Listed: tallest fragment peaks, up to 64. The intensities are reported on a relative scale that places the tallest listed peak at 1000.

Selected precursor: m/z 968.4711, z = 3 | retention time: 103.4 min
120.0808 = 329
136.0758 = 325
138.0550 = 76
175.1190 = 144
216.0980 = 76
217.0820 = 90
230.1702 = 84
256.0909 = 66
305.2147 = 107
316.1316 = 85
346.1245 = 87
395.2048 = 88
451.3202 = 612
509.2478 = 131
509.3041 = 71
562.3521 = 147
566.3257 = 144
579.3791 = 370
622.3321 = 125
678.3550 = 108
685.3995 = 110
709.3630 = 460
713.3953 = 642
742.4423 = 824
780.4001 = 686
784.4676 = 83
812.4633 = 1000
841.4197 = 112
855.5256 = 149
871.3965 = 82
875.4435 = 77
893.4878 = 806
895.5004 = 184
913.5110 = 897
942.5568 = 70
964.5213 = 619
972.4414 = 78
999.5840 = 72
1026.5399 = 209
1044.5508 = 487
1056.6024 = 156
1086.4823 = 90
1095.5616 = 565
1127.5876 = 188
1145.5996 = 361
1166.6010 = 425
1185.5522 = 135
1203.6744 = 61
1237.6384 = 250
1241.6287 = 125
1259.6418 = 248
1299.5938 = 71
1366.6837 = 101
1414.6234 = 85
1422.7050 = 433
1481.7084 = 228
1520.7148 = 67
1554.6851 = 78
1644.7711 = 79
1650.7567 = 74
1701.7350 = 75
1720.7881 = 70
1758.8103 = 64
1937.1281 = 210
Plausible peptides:
- [TMTpro]-GFGFVTMTNYDEAAMAIASLNGYR - 0.99
Formula: C123[13C]7H196N30[15N]2O39S2
Monoisotopic mass: 2902.3954 Da
Mass error: -1.4 ppm
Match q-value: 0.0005
Order not fixed by the main ion series: G1-F2, G22-Y23
Marked peaks:
175.1190 → y1
395.2048 → y3
509.2478 → y4
622.3321 → y5
709.3630 → y6
780.4001 → y7
893.4878 → y8
964.5213 → y9
1095.5616 → y10
1166.6010 → y11
1237.6384 → y12
1366.6837 → y13
1481.7084 → y14
1644.7711 → y15
1758.8103 → y16
509.3041 → b2
566.3257 → b3
713.3953 → b4
812.4633 → b5
913.5110 → b6
1044.5508 → b7
1145.5996 → b8
1259.6418 → b9
1422.7050 → b10
871.3965 → y16-NH3(2+)
895.5004 → b6-H2O
1026.5399 → b7-H2O
1127.5876 → b8-H2O
1241.6287 → b9-H2O
1520.7148 → b11-NH3
1720.7881 → b13-NH3
685.3995 → a4
784.4676 → a5
216.0980 → internal-TN
120.0808 → Imm-F
136.0758 → Imm-Y
305.2147 → intact tag

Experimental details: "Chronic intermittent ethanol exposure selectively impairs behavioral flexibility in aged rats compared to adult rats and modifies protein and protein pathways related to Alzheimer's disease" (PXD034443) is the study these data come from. Derived from Rattus norvegicus. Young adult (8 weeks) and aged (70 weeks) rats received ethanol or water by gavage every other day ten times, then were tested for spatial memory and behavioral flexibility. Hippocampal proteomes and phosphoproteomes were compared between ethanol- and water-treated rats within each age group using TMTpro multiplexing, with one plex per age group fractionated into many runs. Sample details: material: hippocampus; time: young adult (8 weeks old at start); tmt mix: ethanol gavage and water gavage rats; fraction: 13. Protease for the digest: trypsin. The measurements were made on Q Exactive HF.